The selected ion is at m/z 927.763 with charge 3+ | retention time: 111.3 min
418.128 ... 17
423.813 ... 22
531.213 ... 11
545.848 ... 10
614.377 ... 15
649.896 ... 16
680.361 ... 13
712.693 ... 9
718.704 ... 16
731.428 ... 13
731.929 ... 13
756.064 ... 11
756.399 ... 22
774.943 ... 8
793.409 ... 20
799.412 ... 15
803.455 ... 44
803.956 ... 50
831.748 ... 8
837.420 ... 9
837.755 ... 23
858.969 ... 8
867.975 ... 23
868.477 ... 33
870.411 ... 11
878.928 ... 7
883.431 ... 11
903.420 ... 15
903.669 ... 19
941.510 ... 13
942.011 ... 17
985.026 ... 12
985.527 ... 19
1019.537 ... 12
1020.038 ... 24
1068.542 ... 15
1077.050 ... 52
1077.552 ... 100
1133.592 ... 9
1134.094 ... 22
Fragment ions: y15-H3PO4^2 isotope 1077.552, y15-H3PO4^2 1077.050, y10^2 isotope 803.956, y10^2 803.455, y11^2 isotope 868.477, y14-H3PO4^2 isotope 1020.038, y11^2 867.975, y16-H3PO4^2 isotope 1134.094, y3^2 423.813, y13^2 isotope 985.527, b3 418.128, y12^2 isotope 942.011, y7^2 649.896, y6^2 614.377, y8^2 isotope 731.929, y8^2 731.428, y12^2 941.510, y13^2 985.026, y14-H3PO4^2 1019.537, b4 531.213, y5^2 545.848, y16-H3PO4^2 1133.592, y9^2 774.943, y11-H2O^2 858.969
Peptide matches:
1) [Acetyl]-MDELDS[Phospho]SFEGSYAHEDLK[TMT6plex]K[TMT6plex] (confidence 90%)
2) [Acetyl]-MDELDSS[Phospho]FEGSYAHEDLK[TMT6plex]K[TMT6plex] (confidence 10%)
The site of the modification is ambiguous.
Mods: acetylation on the N-terminus, phosphorylation on S6, a TMT 6/10/11-plex tag on K18 and a TMT 6/10/11-plex tag on K19
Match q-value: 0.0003
From protein: ATP-dependent (S)-NAD(P)H-hydrate dehydratase (PF3D7_1143900, Q8IHS6)
Location: 1-19
Taxon: Plasmodium falciparum

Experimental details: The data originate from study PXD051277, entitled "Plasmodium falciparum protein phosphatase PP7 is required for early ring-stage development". Biological source: Plasmodium falciparum 3D7. Sample conditions: strain: 3D7 DiCre PP7-HA:loxP; material: schizonts (saponin-lysed parasite pellet); medium: RPMI 1640 with Albumax II in human erythrocytes; extract: SMOAC phosphopeptide enrichment, basic reversed-phase fractionation; tmt channels: vehicle (DMSO) vs rapamycin-induced PP7 disruption, 5 each; fraction: fraction 4. The sample was digested using trypsin. Fragmentation was carried out by CID, with Orbitrap Eclipse as the instrument.